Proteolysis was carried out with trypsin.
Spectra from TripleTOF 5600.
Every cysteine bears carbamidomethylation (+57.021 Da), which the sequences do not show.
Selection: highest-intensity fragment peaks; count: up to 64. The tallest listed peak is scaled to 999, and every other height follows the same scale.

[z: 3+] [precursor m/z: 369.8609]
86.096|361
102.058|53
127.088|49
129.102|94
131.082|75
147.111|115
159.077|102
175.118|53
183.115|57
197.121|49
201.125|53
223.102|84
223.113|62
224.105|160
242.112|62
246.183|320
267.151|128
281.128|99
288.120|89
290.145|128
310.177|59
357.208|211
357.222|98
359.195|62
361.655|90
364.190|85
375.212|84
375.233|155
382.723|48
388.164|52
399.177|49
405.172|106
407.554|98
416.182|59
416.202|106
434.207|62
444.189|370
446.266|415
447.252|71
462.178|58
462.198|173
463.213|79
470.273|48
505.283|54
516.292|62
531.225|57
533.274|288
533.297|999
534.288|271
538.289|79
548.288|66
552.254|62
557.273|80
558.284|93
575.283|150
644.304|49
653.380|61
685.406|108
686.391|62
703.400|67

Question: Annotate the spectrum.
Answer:
- 147.111: y1
- 246.183: y2
- 446.266: y4
- 533.297: y5
- 267.151: y5++
- 703.400: y7
- 242.112: b3
- 405.172: b4
- 462.198: b5
- 575.283: b6
- 129.102: y1-H2O
- 357.208: y3-H2O
- 224.105: b3-H2O
- 444.189: b5-H2O
- 557.273: b6-H2O
- 644.304: b7-H2O
- 127.088: a2
- 434.207: a5
- 364.190: p-NH3+++
- 131.082: internal SA-CO
- 159.077: internal SA
- 183.115: internal LS-H2O
- 201.125: internal LS
- 288.120: internal SAE
- 86.096: immonium L/I

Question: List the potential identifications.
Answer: GPSYGLSAEVK, probability 99%

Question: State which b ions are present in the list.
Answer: b3, b4, b5 and b6.

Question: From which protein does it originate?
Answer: Calponin-2 (CNN2, Q99439), residues 9 to 19 (not unique: other genes encoding it, 1).

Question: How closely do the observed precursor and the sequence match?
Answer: The error is +0.1 ppm relative to the theoretical m/z of 369.8609.

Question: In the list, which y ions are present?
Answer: y1, y2, y4, y5 and y7.